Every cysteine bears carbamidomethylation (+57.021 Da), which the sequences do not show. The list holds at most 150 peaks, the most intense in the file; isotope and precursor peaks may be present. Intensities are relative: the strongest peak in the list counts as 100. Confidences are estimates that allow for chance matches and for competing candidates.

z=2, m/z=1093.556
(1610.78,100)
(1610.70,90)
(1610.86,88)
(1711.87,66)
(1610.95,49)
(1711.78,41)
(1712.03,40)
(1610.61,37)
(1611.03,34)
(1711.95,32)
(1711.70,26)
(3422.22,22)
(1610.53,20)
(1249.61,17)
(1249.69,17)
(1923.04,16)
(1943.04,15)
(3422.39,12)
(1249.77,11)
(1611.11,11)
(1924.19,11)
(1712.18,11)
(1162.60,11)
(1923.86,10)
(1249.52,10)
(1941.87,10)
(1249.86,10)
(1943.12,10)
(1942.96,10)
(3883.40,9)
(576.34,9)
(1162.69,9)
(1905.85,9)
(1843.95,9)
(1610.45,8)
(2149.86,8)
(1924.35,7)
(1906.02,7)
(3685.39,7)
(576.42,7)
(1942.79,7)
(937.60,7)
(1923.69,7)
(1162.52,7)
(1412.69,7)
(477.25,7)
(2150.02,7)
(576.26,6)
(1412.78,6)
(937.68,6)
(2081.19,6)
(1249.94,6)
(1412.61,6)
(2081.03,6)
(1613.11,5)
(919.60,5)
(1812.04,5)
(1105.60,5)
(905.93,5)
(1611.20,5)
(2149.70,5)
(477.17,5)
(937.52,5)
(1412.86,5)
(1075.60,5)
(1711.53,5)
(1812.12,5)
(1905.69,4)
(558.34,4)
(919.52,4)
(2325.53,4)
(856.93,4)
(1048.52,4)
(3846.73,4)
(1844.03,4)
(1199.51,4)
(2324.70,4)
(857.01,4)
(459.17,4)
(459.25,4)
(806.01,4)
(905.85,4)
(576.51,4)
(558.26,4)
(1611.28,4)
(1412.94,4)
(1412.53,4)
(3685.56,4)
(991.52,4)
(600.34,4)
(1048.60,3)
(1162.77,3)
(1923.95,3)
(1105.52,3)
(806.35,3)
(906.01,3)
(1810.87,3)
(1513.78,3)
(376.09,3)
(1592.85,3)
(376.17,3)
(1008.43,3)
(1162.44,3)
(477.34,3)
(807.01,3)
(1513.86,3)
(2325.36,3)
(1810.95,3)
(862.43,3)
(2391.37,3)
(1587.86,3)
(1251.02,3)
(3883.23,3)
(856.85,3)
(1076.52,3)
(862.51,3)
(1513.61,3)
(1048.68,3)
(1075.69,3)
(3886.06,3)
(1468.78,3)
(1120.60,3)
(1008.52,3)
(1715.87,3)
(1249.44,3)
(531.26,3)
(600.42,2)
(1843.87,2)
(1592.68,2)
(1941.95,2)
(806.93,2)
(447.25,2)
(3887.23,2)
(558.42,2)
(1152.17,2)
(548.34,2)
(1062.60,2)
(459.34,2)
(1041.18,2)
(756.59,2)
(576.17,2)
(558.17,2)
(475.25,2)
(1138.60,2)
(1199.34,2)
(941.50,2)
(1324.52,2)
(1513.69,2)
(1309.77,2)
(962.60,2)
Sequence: YVLVTPTYSGGGEYVEGAVPK, 99%
Formula: C101H152N22O32
Matched intensity: 24%
Bond coverage: 16 of 20
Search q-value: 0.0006
Source protein: Protein NrdI (nrdI, Q6MSC4)
Termini: one end was not made by the enzyme
Order not shown by the fragments: Y1-V2, Y14-V15, G17-A18, P20-K21
Matched peaks: y6 600.34 | y8 862.43 | y9 991.52 | y10 1048.52 | y11 1105.60 | y12 1162.60 | y13 1249.61 | y14 1412.69 | y15 1513.78 | y16 1610.78 | y16^2+ 806.01 | y17 1711.87 | y18 1810.87 | y18^2+ 905.93 | y19^2+ 962.60 | b3 376.17 | b4 475.25 | b5 576.34 | b8 937.60 | b11 1138.60 | b13 1324.52 | b16 1715.87 | b18 1843.95 | b19 1943.04 | y16-18 1592.85 | y19-18 1905.85 | b5-18 558.34 | b7-18 756.59 | b8-18 919.60 | b11-18 1120.60 | a4 447.25 | a5 548.34

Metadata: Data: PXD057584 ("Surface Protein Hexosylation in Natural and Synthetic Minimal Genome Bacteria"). The study covers Mycoplasmoides genitalium G37 and Mycoplasma mycoides subsp. capri str. GM12. Conditions of this sample: strain: JCVI-Syn3A; material: membrane-enriched cell fraction; genotype: synthetic minimal genome; medium: SP4 medium with 3 mg/mL maltose; time: stationary phase; extract: trypsin/Lys-C digest, C18 cleanup. Proteins were proteolysed with trypsin. Instrument = LTQ Orbitrap Velos Pro. Fragments were measured at unit resolution, so match them within 0.5 m/z.